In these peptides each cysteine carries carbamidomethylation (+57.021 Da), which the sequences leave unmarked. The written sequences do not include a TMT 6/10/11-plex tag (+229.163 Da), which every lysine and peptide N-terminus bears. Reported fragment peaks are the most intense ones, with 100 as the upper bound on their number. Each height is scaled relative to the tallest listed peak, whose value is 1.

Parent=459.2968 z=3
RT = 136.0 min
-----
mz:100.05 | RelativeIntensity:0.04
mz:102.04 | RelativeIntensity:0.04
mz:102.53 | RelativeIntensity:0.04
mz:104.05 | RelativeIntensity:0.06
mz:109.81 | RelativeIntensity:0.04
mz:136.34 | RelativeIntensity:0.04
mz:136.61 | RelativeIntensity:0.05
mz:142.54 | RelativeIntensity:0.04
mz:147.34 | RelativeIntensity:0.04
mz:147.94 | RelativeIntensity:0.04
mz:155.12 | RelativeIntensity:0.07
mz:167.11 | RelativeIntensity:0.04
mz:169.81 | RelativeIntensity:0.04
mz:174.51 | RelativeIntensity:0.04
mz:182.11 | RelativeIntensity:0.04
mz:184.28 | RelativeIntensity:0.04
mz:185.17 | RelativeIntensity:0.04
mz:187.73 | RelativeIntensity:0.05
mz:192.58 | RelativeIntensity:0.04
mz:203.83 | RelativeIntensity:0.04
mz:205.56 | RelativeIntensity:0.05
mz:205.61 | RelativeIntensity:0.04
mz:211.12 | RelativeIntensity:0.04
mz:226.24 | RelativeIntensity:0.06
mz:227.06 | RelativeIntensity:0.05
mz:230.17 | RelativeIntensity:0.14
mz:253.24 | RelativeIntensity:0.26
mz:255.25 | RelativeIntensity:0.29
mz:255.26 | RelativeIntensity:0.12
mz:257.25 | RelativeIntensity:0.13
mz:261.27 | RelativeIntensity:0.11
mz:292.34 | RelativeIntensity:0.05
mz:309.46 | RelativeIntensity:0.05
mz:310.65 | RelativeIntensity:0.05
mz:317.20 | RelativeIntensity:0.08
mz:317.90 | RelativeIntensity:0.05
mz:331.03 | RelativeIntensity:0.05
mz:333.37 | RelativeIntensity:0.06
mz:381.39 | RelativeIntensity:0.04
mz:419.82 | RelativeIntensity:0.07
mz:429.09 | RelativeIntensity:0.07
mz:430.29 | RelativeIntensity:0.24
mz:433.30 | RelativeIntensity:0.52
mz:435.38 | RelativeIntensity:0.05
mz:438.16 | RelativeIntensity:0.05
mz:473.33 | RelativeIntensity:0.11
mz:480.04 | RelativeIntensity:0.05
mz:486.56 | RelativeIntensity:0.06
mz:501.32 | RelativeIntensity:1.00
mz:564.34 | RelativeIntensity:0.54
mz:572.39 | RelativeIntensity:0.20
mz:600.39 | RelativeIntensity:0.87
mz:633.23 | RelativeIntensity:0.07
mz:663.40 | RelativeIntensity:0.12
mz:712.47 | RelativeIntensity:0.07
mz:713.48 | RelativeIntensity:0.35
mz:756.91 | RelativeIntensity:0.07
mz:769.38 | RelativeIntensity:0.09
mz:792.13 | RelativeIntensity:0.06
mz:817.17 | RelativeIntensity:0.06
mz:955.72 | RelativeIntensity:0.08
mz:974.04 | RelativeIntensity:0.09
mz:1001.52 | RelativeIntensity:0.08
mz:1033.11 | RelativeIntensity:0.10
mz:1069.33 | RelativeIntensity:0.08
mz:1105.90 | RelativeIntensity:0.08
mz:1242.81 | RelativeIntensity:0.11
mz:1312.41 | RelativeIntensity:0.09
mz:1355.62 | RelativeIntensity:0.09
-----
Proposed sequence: SIAVLVMGK
Confidence: 0.99
Precursor error: +0.8 ppm
Intensity explained: 52%
Cleavages seen: 7 of 8
Taxon: Cyprinodon variegatus
Measured neutral mass: 1374.869 Da
Fragment matches:
* 104.05 = immonium M
* 230.17 = tag ion
* 317.20 = b1
* 430.29 = b2
* 433.30 = y2
* 473.33 = a3
* 501.32 = b3
* 564.34 = y3
* 572.39 = a4
* 600.39 = b4
* 663.40 = y4
* 713.48 = b5

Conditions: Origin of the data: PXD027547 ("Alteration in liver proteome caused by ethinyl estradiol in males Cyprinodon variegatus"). The sample under study is from Cyprinodon variegatus. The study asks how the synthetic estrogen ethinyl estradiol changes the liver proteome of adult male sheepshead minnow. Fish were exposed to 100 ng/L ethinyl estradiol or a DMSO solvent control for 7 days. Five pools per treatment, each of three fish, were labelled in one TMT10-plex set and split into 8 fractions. Conditions of this sample: run type: fraction series; material: liver; sex: male; TMT mix: 5 ethinyl estradiol 100 ng/L pools and 5 solvent control (DMSO) pools; time: 7 days exposure. Proteolysis was carried out with trypsin. Recorded on LTQ Orbitrap Elite.